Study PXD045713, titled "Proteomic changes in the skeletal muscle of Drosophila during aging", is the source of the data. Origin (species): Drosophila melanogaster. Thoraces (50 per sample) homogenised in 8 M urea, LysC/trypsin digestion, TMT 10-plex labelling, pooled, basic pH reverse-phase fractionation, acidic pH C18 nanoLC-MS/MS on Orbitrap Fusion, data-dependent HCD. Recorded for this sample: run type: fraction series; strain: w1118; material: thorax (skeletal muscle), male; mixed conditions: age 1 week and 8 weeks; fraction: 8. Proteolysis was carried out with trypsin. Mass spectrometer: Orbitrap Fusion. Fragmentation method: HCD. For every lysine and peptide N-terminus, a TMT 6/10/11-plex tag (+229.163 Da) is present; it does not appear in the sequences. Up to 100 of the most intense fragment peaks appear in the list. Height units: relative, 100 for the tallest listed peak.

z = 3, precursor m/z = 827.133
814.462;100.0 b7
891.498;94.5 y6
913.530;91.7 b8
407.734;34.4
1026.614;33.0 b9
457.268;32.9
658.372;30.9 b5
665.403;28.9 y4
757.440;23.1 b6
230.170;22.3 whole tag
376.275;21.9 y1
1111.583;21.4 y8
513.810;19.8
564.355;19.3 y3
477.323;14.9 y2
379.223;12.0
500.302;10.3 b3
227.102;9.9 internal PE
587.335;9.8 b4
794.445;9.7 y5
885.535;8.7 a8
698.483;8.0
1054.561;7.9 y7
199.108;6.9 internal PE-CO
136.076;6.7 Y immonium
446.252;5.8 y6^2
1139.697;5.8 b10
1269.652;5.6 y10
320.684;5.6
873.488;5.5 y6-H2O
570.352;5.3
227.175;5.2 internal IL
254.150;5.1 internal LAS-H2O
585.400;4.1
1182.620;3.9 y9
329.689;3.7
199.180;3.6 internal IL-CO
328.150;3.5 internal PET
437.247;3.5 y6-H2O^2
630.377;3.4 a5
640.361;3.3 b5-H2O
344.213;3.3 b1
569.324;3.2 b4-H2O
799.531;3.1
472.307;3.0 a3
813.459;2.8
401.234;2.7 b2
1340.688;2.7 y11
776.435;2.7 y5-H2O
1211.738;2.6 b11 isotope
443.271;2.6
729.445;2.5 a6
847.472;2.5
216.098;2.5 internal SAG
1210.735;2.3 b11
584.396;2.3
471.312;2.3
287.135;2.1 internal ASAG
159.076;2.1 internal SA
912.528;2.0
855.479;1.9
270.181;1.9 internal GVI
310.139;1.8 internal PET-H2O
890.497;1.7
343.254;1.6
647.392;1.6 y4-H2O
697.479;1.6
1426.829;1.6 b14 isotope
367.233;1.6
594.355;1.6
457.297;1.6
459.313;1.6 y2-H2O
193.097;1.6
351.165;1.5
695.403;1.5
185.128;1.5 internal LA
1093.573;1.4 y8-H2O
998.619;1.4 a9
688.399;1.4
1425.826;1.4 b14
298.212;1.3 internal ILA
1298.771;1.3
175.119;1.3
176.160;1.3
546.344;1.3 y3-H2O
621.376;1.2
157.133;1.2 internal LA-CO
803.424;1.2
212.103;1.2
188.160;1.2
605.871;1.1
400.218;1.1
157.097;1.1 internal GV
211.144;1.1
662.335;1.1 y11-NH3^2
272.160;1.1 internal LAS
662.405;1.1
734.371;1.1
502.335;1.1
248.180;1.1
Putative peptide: NGVSAVGVILASAGYPETSTK
Est. probability: 99%
Intensity explained: 79%; Cleavages seen: 20 of 20; Measured neutral mass: 2478.377 Da; Stretches of unproven order: none